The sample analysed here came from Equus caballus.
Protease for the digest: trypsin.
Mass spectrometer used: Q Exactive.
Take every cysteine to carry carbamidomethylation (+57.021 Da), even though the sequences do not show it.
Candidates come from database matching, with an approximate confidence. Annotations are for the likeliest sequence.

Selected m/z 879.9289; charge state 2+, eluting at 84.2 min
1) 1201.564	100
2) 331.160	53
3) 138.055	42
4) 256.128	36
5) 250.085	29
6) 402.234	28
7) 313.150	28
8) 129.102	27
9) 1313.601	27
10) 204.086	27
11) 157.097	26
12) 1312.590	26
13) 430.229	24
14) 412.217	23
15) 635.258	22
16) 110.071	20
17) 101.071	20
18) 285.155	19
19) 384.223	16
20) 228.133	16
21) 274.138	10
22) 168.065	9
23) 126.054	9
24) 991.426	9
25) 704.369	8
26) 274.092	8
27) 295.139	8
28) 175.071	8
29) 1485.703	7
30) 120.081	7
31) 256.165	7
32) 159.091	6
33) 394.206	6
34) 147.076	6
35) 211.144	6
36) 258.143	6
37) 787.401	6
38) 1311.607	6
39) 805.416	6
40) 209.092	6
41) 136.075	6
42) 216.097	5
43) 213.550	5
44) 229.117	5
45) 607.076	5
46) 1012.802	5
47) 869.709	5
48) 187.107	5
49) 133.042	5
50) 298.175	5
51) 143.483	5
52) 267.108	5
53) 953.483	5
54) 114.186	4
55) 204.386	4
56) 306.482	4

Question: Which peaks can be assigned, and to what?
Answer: 250.085 -> y2 +CA, 635.258 -> y5 +HTF, 991.426 -> y8 +LNE, 1201.564 -> y10 +PI, 1485.703 -> y13 +GVQ, 175.071 -> b2 +SS, 274.138 -> b3 +V, 331.160 -> b4 +G, 430.229 -> b5 +V, 1311.607 -> y11-H2O, 1312.590 -> y11-NH3, 256.128 -> b3-H2O, 313.150 -> b4-H2O, 412.217 -> b5-H2O, 147.076 -> a2, 402.234 -> a5, 129.102 -> internal VG-CO, 157.097 -> internal VG, 187.107 -> internal SV, 211.144 -> internal PI, 228.133 -> internal VQ, 256.165 -> internal VGV, 267.108 -> internal EH, 285.155 -> internal GVQ, 384.223 -> internal VGVQ, 704.369 -> internal PILNEH, 101.071 -> imm(Q), 110.071 -> imm(H), 120.081 -> imm(F), 133.042 -> imm(C(cam)), 1313.601 -> y11-NH3 13C

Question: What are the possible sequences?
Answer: SSVGVQPILNEHTFCA, almost certain

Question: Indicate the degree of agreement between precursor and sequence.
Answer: We calculate m/z 879.9276, so the error is +1.5 ppm.

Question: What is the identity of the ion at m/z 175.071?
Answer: The ion at m/z 175.071 is b2, corresponding to the first 2 residues (SS), charge 1+.